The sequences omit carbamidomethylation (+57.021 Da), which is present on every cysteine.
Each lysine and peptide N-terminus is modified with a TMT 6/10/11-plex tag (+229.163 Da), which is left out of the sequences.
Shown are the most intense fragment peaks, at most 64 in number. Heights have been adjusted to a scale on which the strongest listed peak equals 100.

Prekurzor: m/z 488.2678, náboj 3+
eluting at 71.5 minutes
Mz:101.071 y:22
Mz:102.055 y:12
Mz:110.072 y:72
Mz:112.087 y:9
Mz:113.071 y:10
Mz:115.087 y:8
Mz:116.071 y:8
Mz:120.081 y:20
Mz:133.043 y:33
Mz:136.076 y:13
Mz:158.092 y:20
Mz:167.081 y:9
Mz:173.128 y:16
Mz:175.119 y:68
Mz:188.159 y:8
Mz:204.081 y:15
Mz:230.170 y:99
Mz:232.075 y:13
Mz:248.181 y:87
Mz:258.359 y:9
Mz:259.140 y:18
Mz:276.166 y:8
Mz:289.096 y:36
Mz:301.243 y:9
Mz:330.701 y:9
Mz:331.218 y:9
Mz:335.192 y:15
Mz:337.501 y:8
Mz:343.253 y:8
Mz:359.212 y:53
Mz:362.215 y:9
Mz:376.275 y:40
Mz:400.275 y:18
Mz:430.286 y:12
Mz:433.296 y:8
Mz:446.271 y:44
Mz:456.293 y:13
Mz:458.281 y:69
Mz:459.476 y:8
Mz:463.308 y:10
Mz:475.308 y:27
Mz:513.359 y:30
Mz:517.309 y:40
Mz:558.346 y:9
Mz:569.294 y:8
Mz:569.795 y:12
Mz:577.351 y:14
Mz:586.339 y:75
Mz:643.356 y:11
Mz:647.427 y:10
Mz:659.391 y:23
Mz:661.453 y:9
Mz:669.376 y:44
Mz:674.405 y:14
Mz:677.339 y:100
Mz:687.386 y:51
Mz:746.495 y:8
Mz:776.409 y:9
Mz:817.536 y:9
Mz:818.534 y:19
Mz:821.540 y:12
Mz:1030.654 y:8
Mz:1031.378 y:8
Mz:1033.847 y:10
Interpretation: EVQTVCAGLTR (confidence 99%)
Monoisotopic mass: 1461.7813 Da | Mass error: +0.2 ppm | Backbone bonds with an ion: 9 of 10 | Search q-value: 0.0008 | Protein's organism: Mus musculus | Neutral mass: 1461.782 Da | Residues the ladder does not order: G8-L9
Peaks accounted for:
- 677.339: y6+
- 230.170: tag ion
- 586.339: b3+
- 458.281: b2+
- 175.119: y1+
- 359.212: b1+
- 687.386: b4+
- 669.376: b4-H2O+
- 446.271: y4+
- 517.309: y5+
- 289.096: int. CAG
- 133.043: Imm-C(cam)
- 659.391: a4+
- 101.071: Imm-Q
- 158.092: y1-NH3+
- 259.140: y2-NH3+
- 204.081: int. CA-CO
- 232.075: int. CA
- 430.286: a2+
- 102.055: Imm-E
- 112.087: Imm-R-NH3
- 776.409: y7+
- 558.346: a3+
- 331.218: a1+
- 276.166: y2+

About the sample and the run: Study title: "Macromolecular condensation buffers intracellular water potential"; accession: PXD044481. Taxon: Mus musculus. Experimental condition: material: primary lung fibroblasts; tmt channels: control, hypoosmotic, hyperosmotic, low temperature, high temperature (duplicates) mixed in one run. Enzyme: trypsin. Precursors were fragmented using HCD; instrument: Q Exactive.